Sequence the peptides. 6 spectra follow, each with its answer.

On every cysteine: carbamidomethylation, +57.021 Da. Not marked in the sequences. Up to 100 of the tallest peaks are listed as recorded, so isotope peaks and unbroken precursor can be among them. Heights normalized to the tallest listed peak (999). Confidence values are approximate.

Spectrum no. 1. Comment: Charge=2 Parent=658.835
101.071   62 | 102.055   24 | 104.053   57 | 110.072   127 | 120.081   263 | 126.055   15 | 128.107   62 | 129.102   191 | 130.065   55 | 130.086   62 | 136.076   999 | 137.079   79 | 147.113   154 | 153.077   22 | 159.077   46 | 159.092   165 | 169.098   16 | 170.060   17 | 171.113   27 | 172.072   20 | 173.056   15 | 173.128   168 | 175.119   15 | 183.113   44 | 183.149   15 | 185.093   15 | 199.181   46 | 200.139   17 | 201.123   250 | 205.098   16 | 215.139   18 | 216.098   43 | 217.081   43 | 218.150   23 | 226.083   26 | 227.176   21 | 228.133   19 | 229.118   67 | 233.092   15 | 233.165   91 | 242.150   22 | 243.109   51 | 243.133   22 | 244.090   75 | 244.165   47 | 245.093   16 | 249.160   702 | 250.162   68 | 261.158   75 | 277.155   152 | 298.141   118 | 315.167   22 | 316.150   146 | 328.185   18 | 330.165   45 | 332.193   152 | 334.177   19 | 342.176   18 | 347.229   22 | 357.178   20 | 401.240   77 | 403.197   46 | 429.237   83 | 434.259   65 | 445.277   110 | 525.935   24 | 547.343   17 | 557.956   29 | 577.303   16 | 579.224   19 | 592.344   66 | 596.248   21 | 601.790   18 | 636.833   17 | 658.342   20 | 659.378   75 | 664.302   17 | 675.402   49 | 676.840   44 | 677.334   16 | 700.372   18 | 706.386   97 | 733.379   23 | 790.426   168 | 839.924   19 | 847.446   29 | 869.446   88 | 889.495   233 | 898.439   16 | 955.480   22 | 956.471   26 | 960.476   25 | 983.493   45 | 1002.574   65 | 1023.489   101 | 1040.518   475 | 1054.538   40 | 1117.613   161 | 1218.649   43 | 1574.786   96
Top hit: YLGNYNFINAK - 99%
PTMs: none
Backbone bonds with an ion: 10 of 10
Residues whose order the peaks leave open: none
Explained peaks: {"120.081": "imm(F)", "129.102": "y1-H2O", "130.086": "y1-NH3", "136.076": "imm(Y)", "137.079": "imm(Y) isotope", "147.113": "y1", "171.113": "internal LG", "172.072": "internal GN", "200.139": "y2-H2O", "201.123": "y2-NH3", "218.150": "y2", "228.133": "internal IN", "233.165": "internal FI-CO", "249.160": "a2", "250.162": "a2 isotope", "261.158": "internal FI", "277.155": "b2", "315.167": "y3-NH3", "332.193": "y3", "334.177": "b3", "445.277": "y4", "577.303": "y10++", "592.344": "y5", "706.386": "y6", "869.446": "y7", "983.493": "y8", "1023.489": "y9-NH3", "1040.518": "y9"}

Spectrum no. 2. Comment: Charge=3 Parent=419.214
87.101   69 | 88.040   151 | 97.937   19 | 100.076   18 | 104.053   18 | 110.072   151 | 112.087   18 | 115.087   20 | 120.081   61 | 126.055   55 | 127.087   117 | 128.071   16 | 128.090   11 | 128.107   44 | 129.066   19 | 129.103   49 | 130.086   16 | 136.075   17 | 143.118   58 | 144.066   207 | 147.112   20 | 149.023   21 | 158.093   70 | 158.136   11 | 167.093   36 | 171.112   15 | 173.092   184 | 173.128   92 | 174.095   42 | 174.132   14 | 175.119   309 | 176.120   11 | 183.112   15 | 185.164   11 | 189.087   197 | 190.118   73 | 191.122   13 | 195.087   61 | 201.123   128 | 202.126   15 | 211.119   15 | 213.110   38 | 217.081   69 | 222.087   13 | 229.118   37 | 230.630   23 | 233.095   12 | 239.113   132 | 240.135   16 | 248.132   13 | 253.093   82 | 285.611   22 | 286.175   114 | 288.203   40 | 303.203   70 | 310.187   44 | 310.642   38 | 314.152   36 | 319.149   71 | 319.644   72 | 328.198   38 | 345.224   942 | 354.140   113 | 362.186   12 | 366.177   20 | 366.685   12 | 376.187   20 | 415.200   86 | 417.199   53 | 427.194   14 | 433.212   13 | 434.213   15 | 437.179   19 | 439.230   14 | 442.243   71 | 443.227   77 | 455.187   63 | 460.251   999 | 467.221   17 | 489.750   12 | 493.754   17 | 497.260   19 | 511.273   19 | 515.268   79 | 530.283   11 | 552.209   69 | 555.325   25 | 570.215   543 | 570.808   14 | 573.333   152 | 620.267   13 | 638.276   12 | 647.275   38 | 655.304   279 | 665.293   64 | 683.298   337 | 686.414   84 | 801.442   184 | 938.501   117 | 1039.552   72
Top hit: DTTHDLLDGLR - 99%
PTMs: none
Backbone bonds with an ion: 10 of 10
Residues whose order the peaks leave open: none
Explained peaks: {"88.040": "a1", "110.072": "imm(H)", "112.087": "imm(R-NH3)", "143.118": "internal GL-CO", "158.093": "y1-NH3", "171.112": "internal GL", "175.119": "y1", "176.120": "y1 isotope", "189.087": "a2", "201.123": "internal DL-CO", "202.126": "internal DL-CO isotope", "211.119": "internal TH-CO", "217.081": "b2", "229.118": "internal DL", "230.630": "y4++", "239.113": "internal TH", "253.093": "internal HD", "285.611": "b5++", "288.203": "y2", "328.198": "y3-NH3", "345.224": "y3", "354.140": "internal THD", "366.177": "internal HDL", "427.194": "a4", "437.179": "b4-H2O", "442.243": "y4-H2O", "443.227": "y4-NH3", "455.187": "b4", "460.251": "y4", "467.221": "internal THDL", "511.273": "y9-H2O++", "552.209": "b5-H2O", "555.325": "y5-H2O", "570.215": "b5", "570.808": "y10++", "573.333": "y5", "655.304": "a6", "665.293": "b6-H2O", "683.298": "b6", "686.414": "y6", "801.442": "y7", "938.501": "y8", "1039.552": "y9"}

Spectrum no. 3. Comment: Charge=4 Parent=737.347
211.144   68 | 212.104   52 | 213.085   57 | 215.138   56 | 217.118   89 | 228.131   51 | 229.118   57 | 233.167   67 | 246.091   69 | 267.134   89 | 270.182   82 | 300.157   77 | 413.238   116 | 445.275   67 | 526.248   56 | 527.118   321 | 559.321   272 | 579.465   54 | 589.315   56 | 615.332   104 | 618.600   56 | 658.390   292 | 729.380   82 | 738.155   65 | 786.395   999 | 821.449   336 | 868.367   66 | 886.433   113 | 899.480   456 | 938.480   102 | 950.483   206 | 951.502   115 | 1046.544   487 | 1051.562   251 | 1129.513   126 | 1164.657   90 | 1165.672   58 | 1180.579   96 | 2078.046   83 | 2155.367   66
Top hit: GVLACLDGYMNIAMEQTEEYVNGQLK - 90%
PTMs: only the fixed ones
Backbone bonds with an ion: 8 of 25
Organism: Nematostella vectensis
Residues whose order the peaks leave open: G1-L3, A4-G8, Y9-Q16, T17-E18, G23-K26
Explained peaks: {"270.182": "b3", "445.275": "y4", "559.321": "y5", "658.390": "y6", "786.395": "b8", "821.449": "y7", "950.483": "y8", "1180.579": "y10"}

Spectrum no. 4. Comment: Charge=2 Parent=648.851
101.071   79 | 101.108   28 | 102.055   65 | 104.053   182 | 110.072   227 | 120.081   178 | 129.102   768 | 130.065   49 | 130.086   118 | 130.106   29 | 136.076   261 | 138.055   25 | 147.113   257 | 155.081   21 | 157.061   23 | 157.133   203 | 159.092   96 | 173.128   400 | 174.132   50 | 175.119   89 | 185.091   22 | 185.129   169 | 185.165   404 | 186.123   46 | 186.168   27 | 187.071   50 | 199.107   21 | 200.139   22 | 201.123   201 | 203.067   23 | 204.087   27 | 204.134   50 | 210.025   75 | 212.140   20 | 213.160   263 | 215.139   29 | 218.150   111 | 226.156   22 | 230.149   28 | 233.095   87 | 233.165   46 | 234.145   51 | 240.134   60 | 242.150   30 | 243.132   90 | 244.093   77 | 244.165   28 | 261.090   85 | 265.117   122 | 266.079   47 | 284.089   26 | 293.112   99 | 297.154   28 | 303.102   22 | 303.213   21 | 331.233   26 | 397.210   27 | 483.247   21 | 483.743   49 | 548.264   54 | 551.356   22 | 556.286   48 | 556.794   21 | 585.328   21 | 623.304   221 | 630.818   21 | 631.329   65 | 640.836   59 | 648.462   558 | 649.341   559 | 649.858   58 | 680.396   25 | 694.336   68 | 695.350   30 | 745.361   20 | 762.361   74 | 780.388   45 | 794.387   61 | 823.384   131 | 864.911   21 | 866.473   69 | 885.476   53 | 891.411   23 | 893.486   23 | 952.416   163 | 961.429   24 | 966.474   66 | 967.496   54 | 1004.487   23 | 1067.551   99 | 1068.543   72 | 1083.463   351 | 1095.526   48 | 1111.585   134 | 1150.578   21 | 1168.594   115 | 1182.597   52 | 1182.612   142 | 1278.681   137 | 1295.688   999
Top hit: KTSSFTGAWLAK - 99%
PTMs: none
Backbone bonds with an ion: 7 of 11
Residues whose order the peaks leave open: F5-A8
Explained peaks: {"101.108": "a1", "120.081": "imm(F)", "129.102": "y1-H2O", "130.086": "y1-NH3", "130.106": "y1-H2O isotope", "147.113": "y1", "159.092": "imm(W)", "200.139": "y2-H2O", "201.123": "y2-NH3", "212.140": "b2-H2O", "218.150": "y2", "230.149": "b2", "331.233": "y3", "483.743": "b9++", "780.388": "b8", "893.486": "y8", "966.474": "b9", "1067.551": "y10", "1150.578": "b11", "1168.594": "y11"}

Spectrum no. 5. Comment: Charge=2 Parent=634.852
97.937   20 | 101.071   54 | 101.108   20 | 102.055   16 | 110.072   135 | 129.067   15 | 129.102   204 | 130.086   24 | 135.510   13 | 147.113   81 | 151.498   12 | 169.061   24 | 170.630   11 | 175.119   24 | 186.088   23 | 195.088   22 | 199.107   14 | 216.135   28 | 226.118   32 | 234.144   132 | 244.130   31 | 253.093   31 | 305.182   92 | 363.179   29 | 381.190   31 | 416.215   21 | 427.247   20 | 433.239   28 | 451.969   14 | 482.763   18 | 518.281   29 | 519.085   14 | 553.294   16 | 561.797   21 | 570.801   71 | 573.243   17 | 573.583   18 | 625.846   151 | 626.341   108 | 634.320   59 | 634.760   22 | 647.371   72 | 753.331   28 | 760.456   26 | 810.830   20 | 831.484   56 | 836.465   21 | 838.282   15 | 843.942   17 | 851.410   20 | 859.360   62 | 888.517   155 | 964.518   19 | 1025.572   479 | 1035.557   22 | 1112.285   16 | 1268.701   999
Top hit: KDHGAITIQASK - 99%
PTMs: none
Backbone bonds with an ion: 10 of 11
Organism: Nematostella vectensis
Residues whose order the peaks leave open: T7-I8
Explained peaks: {"101.071": "imm(Q)", "101.108": "a1", "110.072": "imm(H)", "129.067": "internal GA", "129.102": "y1-H2O", "130.086": "y1-NH3", "147.113": "y1", "195.088": "internal HG", "216.135": "a2", "226.118": "b2-H2O", "234.144": "y2", "244.130": "b2", "253.093": "internal DH", "305.182": "y3", "363.179": "b3-H2O", "381.190": "b3", "416.215": "y4-NH3", "433.239": "y4", "482.763": "b9++", "518.281": "b10++", "561.797": "b11++", "570.801": "y11++", "625.846": "parent-H2O++", "647.371": "y6", "760.456": "y7", "831.484": "y8", "836.465": "b8", "888.517": "y9", "964.518": "b9", "1025.572": "y10", "1035.557": "b10", "1268.701": "parent"}

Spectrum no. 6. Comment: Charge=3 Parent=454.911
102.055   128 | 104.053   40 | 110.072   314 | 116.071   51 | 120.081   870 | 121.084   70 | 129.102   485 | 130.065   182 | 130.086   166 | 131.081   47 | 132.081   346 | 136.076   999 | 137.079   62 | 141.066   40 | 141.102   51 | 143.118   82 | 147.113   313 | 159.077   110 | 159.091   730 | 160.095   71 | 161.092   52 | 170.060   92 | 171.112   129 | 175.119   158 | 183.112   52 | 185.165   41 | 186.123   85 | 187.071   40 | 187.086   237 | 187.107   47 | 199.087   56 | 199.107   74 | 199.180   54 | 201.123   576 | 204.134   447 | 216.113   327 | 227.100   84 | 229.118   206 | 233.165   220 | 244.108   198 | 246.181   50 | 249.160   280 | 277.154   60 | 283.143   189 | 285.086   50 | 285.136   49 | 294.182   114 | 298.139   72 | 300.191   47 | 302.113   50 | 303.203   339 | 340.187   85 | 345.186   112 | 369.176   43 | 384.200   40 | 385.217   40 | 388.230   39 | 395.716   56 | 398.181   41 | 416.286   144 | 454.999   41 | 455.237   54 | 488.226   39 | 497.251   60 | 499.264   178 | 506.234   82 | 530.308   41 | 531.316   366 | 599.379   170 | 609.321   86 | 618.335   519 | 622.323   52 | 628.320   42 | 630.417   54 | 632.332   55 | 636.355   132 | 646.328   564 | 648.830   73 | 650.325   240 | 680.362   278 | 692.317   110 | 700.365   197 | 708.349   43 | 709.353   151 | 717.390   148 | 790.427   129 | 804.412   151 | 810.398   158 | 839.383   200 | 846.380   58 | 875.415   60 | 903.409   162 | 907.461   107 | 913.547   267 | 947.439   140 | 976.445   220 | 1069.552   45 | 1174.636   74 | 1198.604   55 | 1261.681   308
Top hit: TSRPGFWDIVGK - 99%
PTMs: none
Backbone bonds with an ion: 10 of 11
Residues whose order the peaks leave open: P4-G5
Explained peaks: {"120.081": "imm(F)", "121.084": "imm(F) isotope", "129.102": "y1-H2O", "130.086": "y1-NH3", "147.113": "y1", "159.091": "imm(W)", "160.095": "imm(W) isotope", "161.092": "a2", "186.123": "y2-H2O", "187.107": "y2-NH3", "204.134": "y2", "303.203": "y3", "345.186": "b3", "416.286": "y4", "488.226": "internal PGFW", "499.264": "b5", "531.316": "y5", "618.335": "a6", "622.323": "y11-H2O++", "628.320": "b6-H2O", "646.328": "b6", "700.365": "y6-NH3", "717.390": "y6", "947.439": "b8", "1174.636": "y10", "1198.604": "b11-H2O", "1261.681": "y11"}

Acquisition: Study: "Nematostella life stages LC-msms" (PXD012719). Biological source: Nematostella vectensis. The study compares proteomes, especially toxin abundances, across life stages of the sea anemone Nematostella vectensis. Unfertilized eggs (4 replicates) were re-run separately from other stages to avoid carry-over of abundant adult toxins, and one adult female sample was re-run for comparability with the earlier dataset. Digestion enzyme: trypsin. The instrument was Q Exactive. Multiply charged fragments may be listed at their singly charged m/z, since the data were charge-deconvoluted.